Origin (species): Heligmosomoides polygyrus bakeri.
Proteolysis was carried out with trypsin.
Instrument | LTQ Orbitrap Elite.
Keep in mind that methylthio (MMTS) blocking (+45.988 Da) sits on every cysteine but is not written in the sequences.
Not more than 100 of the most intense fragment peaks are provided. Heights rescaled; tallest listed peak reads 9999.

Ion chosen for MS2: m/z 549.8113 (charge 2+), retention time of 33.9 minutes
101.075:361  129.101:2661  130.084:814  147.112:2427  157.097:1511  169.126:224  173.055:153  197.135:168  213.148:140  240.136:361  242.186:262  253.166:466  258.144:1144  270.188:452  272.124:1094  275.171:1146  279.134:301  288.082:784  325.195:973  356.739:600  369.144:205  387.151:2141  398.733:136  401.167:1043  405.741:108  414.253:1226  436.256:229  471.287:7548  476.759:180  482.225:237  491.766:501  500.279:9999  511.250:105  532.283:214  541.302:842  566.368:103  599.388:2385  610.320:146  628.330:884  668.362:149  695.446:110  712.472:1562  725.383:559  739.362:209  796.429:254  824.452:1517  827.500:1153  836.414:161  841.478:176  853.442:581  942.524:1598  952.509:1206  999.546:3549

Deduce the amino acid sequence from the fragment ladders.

The precursor at m/z 549.8113 with charge 2+ has a neutral mass of 1097.608 Da.

From a start of water plus a proton (19.018), the y ions read from the C-terminal end:
y1 147.112: +128.094 = K
y2 275.171: +128.059 = Q
y ion 599.388: +324.217 = residues left unassigned
y ion 712.472: +113.084 = L/I
y ion 827.500: +115.028 = D
y ion 942.524: +115.024 = D
y ion 999.546: +57.022 = G
Step from the final y ion to the whole peptide (MH+): 99.07 = V

b ladder from the N-terminus, baseline proton = 1.007:
b ion 157.097: +156.090 = a gap that may be R, or G + V (this step gives no order)
b ion 272.124: +115.027 = D
b ion 387.151: +115.027 = D
b ion 628.330: +241.179 = a gap that may be K + L/I (this step gives no order)
b ion 725.383: +97.053 = P
b ion 824.452: +99.069 = V
b ion 952.509: +128.057 = Q
Remainder from the last b ion to MH+ minus water: 128.10 = K

Given the precursor mass, the b ion at 628.330 and the y ion at 599.388 break bonds that are 128.10 apart: K

VGDDLKPVQK is the matched peptide, and its calculated mass is 1097.608 Da. The masses do not tell L from I, so that choice is not read from the ladders.

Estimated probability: 0.99
Peak labels: 147.112 is y1, 275.171 is y2, 599.388 is y5, 712.472 is y6, 356.739 is y6^2, 827.500 is y7, 414.253 is y7^2, 942.524 is y8, 999.546 is y9, 500.279 is y9^2, 157.097 is b2, 272.124 is b3, 387.151 is b4, 628.330 is b6, 725.383 is b7, 824.452 is b8, 952.509 is b9, 476.759 is b9^2, 130.084 is y1-NH3, 258.144 is y2-NH3, 695.446 is y6-NH3, 405.741 is y7-NH3^2, 491.766 is y9-NH3^2, 369.144 is b4-H2O, 482.225 is b5-H2O, 610.320 is b6-H2O, 129.101 is a2, 541.302 is p-NH3^2, 173.055 is GD internal, 242.186 is LK internal, 288.082 is GDD internal, 401.167 is GDDL internal